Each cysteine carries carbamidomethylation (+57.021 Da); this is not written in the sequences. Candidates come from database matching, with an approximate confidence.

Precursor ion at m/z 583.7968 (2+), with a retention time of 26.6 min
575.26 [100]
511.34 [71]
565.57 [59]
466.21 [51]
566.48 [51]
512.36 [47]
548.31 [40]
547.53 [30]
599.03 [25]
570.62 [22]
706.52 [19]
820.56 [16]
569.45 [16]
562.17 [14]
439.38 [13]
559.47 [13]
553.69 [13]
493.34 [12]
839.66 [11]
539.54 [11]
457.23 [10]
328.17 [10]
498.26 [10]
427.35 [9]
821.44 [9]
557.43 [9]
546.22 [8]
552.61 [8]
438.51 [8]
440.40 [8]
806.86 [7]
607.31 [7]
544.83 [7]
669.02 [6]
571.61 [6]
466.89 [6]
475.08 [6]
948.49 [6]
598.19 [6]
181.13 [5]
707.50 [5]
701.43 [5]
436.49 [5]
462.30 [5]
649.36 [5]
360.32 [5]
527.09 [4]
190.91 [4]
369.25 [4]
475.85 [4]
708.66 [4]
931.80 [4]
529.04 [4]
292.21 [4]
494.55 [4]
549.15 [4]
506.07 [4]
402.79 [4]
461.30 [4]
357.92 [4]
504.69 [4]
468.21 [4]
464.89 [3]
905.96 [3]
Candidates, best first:
#1 SMQNHAAVFR[Label:13C(6)]	secure
Modifications: a heavy SILAC label on R10; Monoisotopic mass: 1165.5758 Da; Share of listed intensity explained: 22%; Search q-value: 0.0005; Source protein: Succinate dehydrogenase [ubiquinone] flavoprotein subunit, mitochondrial (Sdha, Q8K2B3); Location: 518-527; Taxon: Mus musculus; Order not fixed by the main ion series: S1-Q3
Identified fragments: 181.13 (y1+); 328.17 (y2+); 427.35 (y3+); 498.26 (y4+); 569.45 (y5+); 706.52 (y6+); 820.56 (y7+); 461.30 (b4+); 598.19 (b5+); 575.26 (p-H2O++); 707.50 (y6+ isotope)

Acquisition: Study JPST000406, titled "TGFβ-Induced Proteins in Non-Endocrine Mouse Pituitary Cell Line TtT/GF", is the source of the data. Biological source: Mus musculus. Peptides were produced with trypsin as the protease. Spectra were acquired on LTQ Orbitrap. Expect fragment mass errors of up to 0.5 m/z.